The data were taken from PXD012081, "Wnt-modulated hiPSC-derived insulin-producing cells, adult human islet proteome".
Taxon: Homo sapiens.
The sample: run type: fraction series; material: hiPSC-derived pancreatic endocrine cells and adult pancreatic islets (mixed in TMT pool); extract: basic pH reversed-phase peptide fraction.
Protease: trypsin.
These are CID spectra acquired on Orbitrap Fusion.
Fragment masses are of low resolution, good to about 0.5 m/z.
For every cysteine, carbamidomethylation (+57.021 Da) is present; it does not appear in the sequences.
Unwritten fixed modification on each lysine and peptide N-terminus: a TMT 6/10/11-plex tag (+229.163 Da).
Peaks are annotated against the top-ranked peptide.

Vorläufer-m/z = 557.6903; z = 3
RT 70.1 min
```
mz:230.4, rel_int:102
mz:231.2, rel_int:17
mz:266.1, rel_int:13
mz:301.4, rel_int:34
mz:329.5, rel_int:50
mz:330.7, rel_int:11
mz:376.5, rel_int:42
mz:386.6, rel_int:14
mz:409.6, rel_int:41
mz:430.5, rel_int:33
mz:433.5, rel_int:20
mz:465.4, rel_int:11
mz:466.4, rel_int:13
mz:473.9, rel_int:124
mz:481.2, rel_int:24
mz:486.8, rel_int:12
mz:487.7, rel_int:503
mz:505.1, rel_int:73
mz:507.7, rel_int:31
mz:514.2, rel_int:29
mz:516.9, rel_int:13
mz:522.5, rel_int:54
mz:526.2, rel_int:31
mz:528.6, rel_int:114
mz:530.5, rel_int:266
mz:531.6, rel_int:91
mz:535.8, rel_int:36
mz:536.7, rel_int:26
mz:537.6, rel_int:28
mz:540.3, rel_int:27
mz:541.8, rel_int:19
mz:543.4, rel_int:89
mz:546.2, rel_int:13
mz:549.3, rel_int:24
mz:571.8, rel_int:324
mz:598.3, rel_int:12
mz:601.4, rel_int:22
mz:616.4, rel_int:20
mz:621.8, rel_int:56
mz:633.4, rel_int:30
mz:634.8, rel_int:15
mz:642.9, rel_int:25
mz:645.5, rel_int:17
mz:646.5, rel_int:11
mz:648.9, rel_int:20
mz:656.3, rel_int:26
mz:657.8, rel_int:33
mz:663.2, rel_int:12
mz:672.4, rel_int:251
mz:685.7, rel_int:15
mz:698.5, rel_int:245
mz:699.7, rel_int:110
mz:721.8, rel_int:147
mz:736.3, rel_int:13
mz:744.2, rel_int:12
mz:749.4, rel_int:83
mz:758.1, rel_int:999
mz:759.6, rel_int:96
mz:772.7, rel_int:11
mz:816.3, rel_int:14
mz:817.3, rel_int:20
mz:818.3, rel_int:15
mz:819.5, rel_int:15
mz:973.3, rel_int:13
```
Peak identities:
  376.5 y1
  530.5 y3
  601.4 y4
  698.5 y5
  528.6 y6++
  621.8 y7++
  329.5 b1
  430.5 b2
  616.4 b3
  487.7 b4++
  571.8 b6++
  531.6 y3 13C
Putative peptide: VTWKPAPGK
Confidence: almost certain, 99%
Calculated monoisotopic mass: 1670.0488 Da; Matched intensity: 37%; Bonds covered: 7 of 8; Source protein: Collagen alpha-1(XII) chain (COL12A1, Q99715); Order not shown by the fragments: P7-G8